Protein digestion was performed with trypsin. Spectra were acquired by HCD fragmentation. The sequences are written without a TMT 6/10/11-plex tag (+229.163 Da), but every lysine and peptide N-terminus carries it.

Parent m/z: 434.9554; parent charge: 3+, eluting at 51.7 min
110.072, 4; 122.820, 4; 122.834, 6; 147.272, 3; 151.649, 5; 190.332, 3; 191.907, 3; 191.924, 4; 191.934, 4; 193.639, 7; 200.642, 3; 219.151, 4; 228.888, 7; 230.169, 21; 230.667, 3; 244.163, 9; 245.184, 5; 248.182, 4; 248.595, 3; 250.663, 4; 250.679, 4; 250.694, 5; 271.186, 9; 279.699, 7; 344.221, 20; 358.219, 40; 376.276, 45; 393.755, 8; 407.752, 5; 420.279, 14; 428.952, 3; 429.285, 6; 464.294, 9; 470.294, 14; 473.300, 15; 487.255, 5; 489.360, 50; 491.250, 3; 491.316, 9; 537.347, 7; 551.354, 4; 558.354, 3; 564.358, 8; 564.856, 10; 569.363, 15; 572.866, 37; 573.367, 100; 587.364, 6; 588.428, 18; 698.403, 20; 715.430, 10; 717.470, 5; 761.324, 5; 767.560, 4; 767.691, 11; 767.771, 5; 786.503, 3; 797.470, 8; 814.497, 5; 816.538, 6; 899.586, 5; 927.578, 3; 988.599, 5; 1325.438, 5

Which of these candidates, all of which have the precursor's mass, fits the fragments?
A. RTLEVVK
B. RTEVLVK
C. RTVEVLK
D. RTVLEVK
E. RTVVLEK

Candidate C: RTVEVLK.

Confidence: firm
Ions assigned:
  193.639 b(1) 2+
  230.169 intact tag
  244.163 b(2) 2+
  245.184 y(2) 2+
  358.219 b(4) 2+
  376.276 y(1)
  407.752 b(5) 2+
  428.952 p-H2O 3+
  464.294 b(6) 2+
  470.294 b(2)-NH3
  489.360 y(2)
  569.363 b(3)-NH3
  588.428 y(3)
  698.403 b(4)-NH3
  715.430 b(4)
  717.470 y(4)
  786.503 a(5)
  797.470 b(5)-NH3
  814.497 b(5)
  816.538 y(5)
  899.586 a(6)
  927.578 b(6)